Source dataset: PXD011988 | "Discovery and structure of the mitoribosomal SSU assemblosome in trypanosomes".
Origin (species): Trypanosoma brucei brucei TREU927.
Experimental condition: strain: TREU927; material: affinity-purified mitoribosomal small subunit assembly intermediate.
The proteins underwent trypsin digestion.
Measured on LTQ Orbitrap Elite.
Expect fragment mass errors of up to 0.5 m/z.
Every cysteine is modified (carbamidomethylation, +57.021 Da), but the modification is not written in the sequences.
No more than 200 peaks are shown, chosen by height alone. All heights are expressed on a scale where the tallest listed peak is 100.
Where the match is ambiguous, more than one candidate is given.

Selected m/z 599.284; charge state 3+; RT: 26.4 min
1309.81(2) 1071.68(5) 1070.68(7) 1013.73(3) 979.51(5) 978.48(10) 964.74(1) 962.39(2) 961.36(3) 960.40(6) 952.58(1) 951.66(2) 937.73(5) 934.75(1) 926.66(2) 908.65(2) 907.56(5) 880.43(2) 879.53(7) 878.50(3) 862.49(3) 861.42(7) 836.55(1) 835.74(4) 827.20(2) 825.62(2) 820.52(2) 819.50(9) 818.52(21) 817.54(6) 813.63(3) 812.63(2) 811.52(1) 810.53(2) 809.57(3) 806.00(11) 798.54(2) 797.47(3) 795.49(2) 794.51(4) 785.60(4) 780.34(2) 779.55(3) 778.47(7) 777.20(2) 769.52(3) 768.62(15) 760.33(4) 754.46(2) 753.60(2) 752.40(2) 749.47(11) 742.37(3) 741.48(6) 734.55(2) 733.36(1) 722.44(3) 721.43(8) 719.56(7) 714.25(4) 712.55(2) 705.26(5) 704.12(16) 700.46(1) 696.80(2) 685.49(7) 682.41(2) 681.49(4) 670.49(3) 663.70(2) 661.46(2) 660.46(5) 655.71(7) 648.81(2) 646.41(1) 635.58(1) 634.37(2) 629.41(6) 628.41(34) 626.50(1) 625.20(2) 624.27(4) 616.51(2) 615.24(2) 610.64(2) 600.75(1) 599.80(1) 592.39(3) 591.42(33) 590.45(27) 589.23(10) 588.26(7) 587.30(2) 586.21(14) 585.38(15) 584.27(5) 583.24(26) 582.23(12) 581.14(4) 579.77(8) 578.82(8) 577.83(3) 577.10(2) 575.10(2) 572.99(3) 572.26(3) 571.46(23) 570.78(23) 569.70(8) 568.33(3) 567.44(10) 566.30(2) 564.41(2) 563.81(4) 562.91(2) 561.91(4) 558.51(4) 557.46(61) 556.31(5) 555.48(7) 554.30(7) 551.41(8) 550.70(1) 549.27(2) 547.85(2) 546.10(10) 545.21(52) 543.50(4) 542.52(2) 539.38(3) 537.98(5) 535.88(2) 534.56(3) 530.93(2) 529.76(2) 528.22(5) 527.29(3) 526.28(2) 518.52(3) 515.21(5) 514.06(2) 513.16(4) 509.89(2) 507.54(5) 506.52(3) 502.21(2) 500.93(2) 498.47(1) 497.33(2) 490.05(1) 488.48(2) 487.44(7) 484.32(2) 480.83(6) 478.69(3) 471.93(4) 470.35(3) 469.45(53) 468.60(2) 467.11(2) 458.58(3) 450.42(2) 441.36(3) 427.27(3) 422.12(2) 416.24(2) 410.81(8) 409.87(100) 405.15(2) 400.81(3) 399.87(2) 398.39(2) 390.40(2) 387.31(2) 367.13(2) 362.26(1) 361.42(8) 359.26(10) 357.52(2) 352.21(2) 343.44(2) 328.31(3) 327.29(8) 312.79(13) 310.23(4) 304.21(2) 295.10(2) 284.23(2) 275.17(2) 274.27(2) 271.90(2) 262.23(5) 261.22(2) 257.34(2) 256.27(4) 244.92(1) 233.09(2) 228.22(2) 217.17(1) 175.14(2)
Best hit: YPESWDTVPPHQPSR
How sure: 0.99
Formula: C81H114N22O25
Calculated monoisotopic mass: 1794.8325 Da
Matched intensity: 27%
Backbone bonds with an ion: 13 of 14
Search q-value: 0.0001
Neutral mass: 1794.830 Da
Annotation:
175.14	y1
261.22	b2
262.23	y2
312.79	y5++
359.26	y3
409.87	y7++
487.44	y4
488.48	y4 isotope
545.21	y14+++
567.44	y10++
624.27	y5
625.20	y5 isotope
704.12	y12++
721.43	y6
722.44	y6 isotope
768.62	y13++
778.47	b6
779.55	b6 isotope
818.52	y7
819.50	y7 isotope
879.53	b7
880.43	b7 isotope
978.48	b8
979.51	b8 isotope